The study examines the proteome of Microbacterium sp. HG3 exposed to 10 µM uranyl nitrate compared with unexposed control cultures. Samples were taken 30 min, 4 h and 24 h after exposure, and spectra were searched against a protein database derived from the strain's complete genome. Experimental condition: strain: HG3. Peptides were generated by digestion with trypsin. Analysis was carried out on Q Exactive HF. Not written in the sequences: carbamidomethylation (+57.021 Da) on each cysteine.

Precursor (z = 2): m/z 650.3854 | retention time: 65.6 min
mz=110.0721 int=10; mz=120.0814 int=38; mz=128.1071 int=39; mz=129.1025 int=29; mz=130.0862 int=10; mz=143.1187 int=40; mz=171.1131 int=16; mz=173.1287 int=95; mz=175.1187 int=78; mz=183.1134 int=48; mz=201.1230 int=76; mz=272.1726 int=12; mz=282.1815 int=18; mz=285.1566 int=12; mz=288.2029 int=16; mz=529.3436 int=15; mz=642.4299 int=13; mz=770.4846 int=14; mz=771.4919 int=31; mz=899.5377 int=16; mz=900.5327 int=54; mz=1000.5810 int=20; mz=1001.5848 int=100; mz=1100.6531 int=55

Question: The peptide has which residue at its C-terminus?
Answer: Arginine, symbol R.

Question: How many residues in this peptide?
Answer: Peptide length = 11 residues.

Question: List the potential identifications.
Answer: VTVTEQLQLIR
Chance of being right: 0.99
Alternative assignments: n/a

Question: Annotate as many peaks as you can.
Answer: 173.1287 (a2), 175.1187 (y1), 201.1230 (b2), 183.1134 (b2-H2O), 1000.5810 (y8), 282.1815 (b3-H2O), 899.5377 (y7), 288.2029 (y2), 529.3436 (y4), 770.4846 (y6), 642.4299 (y5)

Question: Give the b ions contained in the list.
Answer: b2.

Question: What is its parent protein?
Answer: Fibronectin type III (MLI01_16140, A0A4Y4B7G3, Microbacterium maritypicum), residues 1131 to 1141.

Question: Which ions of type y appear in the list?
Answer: y1, y2, y4, y5, y6, y7 and y8.

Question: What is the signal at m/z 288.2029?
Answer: That's y2 at m/z 288.2029, in other words the last 2 residues (IR), charge 1+.